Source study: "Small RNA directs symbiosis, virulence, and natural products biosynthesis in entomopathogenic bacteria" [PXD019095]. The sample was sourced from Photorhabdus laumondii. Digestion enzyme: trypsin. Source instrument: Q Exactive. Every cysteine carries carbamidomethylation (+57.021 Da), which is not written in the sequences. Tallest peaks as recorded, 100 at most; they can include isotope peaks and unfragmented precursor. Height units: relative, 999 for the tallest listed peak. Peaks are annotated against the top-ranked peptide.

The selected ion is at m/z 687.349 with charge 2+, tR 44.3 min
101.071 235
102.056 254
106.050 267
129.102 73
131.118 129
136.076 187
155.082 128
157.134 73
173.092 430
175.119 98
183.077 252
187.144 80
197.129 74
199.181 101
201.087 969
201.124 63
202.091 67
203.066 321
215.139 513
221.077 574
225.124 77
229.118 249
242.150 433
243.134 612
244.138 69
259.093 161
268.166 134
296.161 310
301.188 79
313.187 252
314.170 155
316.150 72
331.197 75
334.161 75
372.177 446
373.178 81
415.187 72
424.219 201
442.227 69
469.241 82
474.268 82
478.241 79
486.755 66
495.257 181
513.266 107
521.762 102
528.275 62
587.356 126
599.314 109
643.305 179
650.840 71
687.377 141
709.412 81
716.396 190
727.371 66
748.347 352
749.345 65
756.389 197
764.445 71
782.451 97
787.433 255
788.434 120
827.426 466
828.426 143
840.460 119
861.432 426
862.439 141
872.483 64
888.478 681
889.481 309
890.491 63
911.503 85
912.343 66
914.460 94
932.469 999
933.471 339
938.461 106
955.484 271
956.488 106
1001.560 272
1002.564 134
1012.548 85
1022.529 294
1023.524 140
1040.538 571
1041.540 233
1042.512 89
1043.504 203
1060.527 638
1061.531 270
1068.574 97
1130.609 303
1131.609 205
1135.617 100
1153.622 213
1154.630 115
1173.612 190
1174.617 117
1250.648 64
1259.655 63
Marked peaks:
ion	m/z
y1	106.050
y2	221.077
y3	334.161
y6	748.347
y7	861.432
y8	932.469
y9	1060.527
y10	1173.612
b2	201.087
b3	314.170
b4	442.227
b5	513.266
b7	782.451
b8	911.503
b9	1040.538
b10	1153.622
y2-H2O	203.066
y3-H2O	316.150
y8-H2O	914.460
y9-H2O	1042.512
y9-NH3	1043.504
y9-H2O++	521.762
b2-H2O	183.077
b3-H2O	296.161
b4-H2O	424.219
b5-H2O	495.257
b7-H2O	764.445
b9-H2O	1022.529
b10-H2O	1135.617
b11-H2O	1250.648
a1	102.056
a2	173.092
a9	1012.548
int LD-CO	201.124
int LD	229.118
int LQ	242.150
int EE	259.093
int ALQ	313.187
int REE	415.187
int LREE	528.275
imm(Q)	101.071
b2 iso1	202.091
y6 iso1	749.345
y7 iso1	862.439
y8 iso1	933.471
b9-H2O iso1	1023.524
b9 iso1	1041.540
y9 iso1	1061.531
b10 iso1	1154.630
y10 iso1	1174.617
What it could be:
1. EALQALREELDS (confidence 99%)
Chemical formula: C57H96N16O23 | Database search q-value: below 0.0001 | Source protein: Molecular chaperone (GPY51_08460, A0A6L9JI39) | Location: 168-179 | Measured neutral mass: 1372.683 Da
Another precursor seems to contribute: IEEITAEIEVAR (2+), giving y1 175.119, b2 243.134, b3 372.177, y4 474.268, y5 587.356, y6 716.396, y7 787.433, y8 888.478, y9 1001.560, y10 1130.609, y11 1259.655